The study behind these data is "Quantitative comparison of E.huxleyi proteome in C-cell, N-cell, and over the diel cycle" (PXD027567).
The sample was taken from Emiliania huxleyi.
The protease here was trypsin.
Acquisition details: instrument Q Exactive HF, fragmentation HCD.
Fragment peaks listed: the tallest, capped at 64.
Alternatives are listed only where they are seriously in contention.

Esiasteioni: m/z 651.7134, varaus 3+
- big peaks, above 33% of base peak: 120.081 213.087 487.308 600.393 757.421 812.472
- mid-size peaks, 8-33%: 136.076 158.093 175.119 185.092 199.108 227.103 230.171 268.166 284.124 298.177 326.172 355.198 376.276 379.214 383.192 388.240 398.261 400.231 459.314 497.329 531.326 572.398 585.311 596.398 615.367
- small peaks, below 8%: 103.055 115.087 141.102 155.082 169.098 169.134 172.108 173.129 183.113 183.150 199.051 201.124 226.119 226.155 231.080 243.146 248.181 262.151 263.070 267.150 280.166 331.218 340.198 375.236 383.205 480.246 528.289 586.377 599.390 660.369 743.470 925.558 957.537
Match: [+229.1629]-TGVIPDIATVPEGVLSR, 99%
PTMs: a TMT 6/10/11-plex tag on the N-terminus | Elemental formula: C84[13C]4H150N21[15N]O27 | Precursor error: +2.0 ppm | Share of listed intensity explained: 65% | Order not fixed by the main ion series: P5-D6, T9-V10, G13-V14
Ions assigned:
* 158.093 = y1-NH3
* 173.129 = internal-TV-CO
* 175.119 = y1
* 183.113 = internal-TV-H2O
* 185.092 = internal-PD-CO
* 199.108 = internal-PE-CO
* 201.124 = internal-TV
* 213.087 = internal-PD
* 227.103 = internal-PE
* 230.171 = intact tag
* 262.151 = y2
* 280.166 = internal-TVP-H2O
* 284.124 = internal-PEG
* 298.177 = internal-TVP
* 326.172 = internal-IPD
* 331.218 = b1
* 375.236 = y3
* 379.214 = y7²⁺
* 383.192 = internal-VPEG
* 388.240 = b2
* 459.314 = a3
* 487.308 = b3
* 531.326 = y5
* 572.398 = a4
* 600.393 = b4
* 660.369 = y6
* 757.421 = y7
* 812.472 = b6
* 925.558 = b7
* 957.537 = y9